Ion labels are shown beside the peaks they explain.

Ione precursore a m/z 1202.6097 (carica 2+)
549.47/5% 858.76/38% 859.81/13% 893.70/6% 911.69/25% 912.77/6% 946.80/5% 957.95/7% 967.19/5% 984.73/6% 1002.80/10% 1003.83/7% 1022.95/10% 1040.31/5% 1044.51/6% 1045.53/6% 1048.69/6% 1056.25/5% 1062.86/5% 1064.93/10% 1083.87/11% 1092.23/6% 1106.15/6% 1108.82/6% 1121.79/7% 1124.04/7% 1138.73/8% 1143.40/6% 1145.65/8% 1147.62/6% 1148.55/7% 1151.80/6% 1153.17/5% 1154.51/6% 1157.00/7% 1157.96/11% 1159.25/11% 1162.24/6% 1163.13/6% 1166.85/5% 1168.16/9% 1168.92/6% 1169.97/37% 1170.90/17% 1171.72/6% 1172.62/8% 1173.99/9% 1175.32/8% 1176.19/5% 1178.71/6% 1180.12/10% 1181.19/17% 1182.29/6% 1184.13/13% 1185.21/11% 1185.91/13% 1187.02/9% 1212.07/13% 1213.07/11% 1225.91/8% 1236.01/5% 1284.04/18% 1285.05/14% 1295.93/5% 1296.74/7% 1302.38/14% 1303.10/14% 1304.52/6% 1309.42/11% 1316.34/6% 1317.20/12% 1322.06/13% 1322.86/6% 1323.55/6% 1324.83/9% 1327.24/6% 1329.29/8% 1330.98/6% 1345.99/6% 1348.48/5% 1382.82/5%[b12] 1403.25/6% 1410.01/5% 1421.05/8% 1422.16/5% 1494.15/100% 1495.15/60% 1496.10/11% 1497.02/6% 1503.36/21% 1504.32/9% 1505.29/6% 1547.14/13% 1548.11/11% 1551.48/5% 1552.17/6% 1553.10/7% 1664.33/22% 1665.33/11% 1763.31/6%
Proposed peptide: KGYEVLYMVDAIDEYAVGQLK [90%]
Modifications: none | Matched intensity: 0% | Backbone bonds with an ion: 1 of 20 | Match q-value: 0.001 | Observed mass: 2403.205 Da | Order not fixed by the main ion series: K1-I12, D13-K21

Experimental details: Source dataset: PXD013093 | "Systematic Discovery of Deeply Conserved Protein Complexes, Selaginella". In terms of species, the sample is from Selaginella moellendorffii. Experimental condition: run type: fraction series; material: green tissue; extract: native protein extract, size exclusion chromatography; fraction: SEC fraction 20. enzyme=trypsin. What were the spectra measured on? Orbitrap Fusion Lumos. Fragment masses are of low resolution, good to about 0.5 m/z.